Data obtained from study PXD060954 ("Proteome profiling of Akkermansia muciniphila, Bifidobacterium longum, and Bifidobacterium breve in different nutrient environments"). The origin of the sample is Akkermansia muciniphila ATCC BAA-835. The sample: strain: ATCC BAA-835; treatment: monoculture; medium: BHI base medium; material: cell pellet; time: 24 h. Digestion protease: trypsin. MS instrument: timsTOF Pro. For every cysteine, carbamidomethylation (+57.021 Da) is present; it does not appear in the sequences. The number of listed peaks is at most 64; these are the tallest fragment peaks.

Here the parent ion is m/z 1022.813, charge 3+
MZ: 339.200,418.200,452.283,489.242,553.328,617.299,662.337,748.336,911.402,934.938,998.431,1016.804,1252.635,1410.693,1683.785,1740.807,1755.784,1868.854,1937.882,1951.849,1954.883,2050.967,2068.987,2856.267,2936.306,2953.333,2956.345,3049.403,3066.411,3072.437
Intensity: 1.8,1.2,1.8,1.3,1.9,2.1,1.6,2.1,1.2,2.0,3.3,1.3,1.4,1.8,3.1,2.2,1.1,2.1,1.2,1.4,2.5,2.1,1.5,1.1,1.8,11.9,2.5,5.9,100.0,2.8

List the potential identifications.
- IPQLTFENATHASSGEGGASISYMQAQDR (99%)

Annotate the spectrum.
mz,ion
339.200,b3
418.200,y3
452.283,b4
489.242,y4
553.328,b5
617.299,y5
662.337,b12^2
748.336,y6
911.402,y7
934.938,b19^2
998.431,y8
1016.804,p-H2O^3
1252.635,b11
1410.693,b13
1683.785,b16
1740.807,b17
1868.854,b19
1937.882,b20-H2O
1951.849,y19
2050.967,b21-H2O
2068.987,b21
2856.267,y27
2936.306,y28-NH3
2953.333,y28
3066.411,p

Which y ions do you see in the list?
y3, y4, y5, y6, y7, y8, y19, y27 and y28.

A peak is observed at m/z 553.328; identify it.
Assignment for m/z 553.328: b5, i.e. the first 5 residues (IPQLT), charge 1+.